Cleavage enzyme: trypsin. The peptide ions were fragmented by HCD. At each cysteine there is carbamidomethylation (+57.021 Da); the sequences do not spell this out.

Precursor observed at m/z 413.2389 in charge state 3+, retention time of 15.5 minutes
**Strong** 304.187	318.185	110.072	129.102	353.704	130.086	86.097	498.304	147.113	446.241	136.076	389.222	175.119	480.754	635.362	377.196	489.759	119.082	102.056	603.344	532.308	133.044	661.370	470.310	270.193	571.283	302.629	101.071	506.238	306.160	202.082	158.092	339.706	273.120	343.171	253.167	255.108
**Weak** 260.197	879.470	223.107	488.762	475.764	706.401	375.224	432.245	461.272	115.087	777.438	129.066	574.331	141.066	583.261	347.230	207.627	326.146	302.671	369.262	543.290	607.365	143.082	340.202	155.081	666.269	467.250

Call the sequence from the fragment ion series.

The neutral mass calculated from the precursor m/z 413.2389 and charge 3+ is 1236.695 Da.

The y-ion series, read from the C-terminus, with a start of 19.018 (water plus a proton):
y1 147.113: +128.095 = K
y2 260.197: +113.084 = L/I
y3 347.230: +87.033 = S
y4 461.272: +114.042 = N
y5 532.308: +71.036 = A
y6 603.344: +71.036 = A
Last y -> MH+ (whole peptide): 634.36 = an unread stretch

b series, N-terminal residue first, counted from a proton (1.007):
b2 270.193: +269.186 = maybe L/I + R; order not shown
b3 369.262: +99.069 = V
b4 498.304: +129.042 = E
b5 635.362: +137.058 = H
b6 706.401: +71.039 = A
b7 777.438: +71.037 = A

That gives (269.186 Da)VEHAANSLK; these steps do not settle the rest. Read L as L or I.

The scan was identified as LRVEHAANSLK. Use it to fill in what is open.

- LR: calculated 269.185, observed 269.186
Whole peptide: calculated 1236.694 Da, measured 1236.695.

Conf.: very strong
Peak labels: [(86.10, "immonium L/I"), (102.06, "immonium E"), (110.07, "immonium H"), (115.09, "AA-CO internal"), (129.10, "y1-H2O"), (130.09, "y1-NH3"), (143.08, "AA internal"), (147.11, "y1"), (202.08, "NS internal"), (253.17, "b2-NH3"), (255.11, "ANS-H2O internal"), (260.20, "y2"), (270.19, "b2"), (273.12, "ANS internal"), (318.19, "b5^2+"), (347.23, "y3"), (353.70, "b6^2+"), (369.26, "b3"), (389.22, "b7^2+"), (446.24, "b8^2+"), (461.27, "y4"), (470.31, "a4"), (480.75, "b9-H2O^2+"), (489.76, "b9^2+"), (498.30, "b4"), (532.31, "y5"), (603.34, "y6"), (607.37, "a5"), (635.36, "b5"), (706.40, "b6"), (777.44, "b7")]